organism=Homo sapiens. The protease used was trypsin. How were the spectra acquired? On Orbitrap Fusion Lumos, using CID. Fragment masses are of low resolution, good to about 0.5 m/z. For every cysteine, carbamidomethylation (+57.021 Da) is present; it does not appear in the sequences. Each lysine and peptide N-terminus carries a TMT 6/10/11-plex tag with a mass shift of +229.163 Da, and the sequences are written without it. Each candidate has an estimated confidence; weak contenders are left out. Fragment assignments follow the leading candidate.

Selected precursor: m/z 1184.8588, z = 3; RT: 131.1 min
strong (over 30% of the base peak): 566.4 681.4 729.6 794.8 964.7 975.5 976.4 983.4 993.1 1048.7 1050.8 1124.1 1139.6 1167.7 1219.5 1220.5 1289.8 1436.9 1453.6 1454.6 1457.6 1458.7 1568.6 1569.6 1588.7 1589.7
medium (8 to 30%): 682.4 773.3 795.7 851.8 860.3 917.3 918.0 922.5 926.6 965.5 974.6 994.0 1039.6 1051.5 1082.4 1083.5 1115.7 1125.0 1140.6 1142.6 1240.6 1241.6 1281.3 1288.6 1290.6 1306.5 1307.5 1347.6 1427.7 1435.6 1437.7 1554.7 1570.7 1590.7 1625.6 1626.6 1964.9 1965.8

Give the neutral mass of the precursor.
That works out to 3551.555 Da: (m/z − 1.00728) × 3.

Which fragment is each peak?
y2 at 566.4; y3 at 681.4; y5 at 922.5; y6 at 1082.4; y7 at 1139.6; y8 at 1240.6; y10 at 1457.6; y10 2+ at 729.6; y11 at 1588.7; y14 2+ at 964.7; y15 2+ at 993.1; y16 2+ at 1050.8; y17 2+ at 1124.1; y18 2+ at 1167.7; y20 2+ at 1289.8; y21 2+ at 1347.6; b5 at 773.3; b6 at 860.3; b7 at 975.5; b9 at 1219.5; b10 at 1306.5; b11 at 1453.6; b12 at 1568.6; b13 at 1625.6; b15 2+ at 926.6; b16 at 1964.9; b16 2+ at 983.4; b17 2+ at 1048.7; b24 2+ at 1436.9; b10-H2O at 1288.6; b11-H2O at 1435.6; b17-H2O 2+ at 1039.6; b24-H2O 2+ at 1427.7; y3 13C at 682.4; b7 13C at 976.4; y6 13C at 1083.5; y7 13C at 1140.6; b9 13C at 1220.5; y8 13C at 1241.6; b10 13C at 1307.5; b11 13C at 1454.6; y10 13C at 1458.7; b12 13C at 1569.6; b13 13C at 1626.6; b16 13C at 1965.8

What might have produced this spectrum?
SEPDDSDPFSFDGPEIMGCTGCQIDW[Trp->Kynurenin]K
Match confidence: highly likely, 90%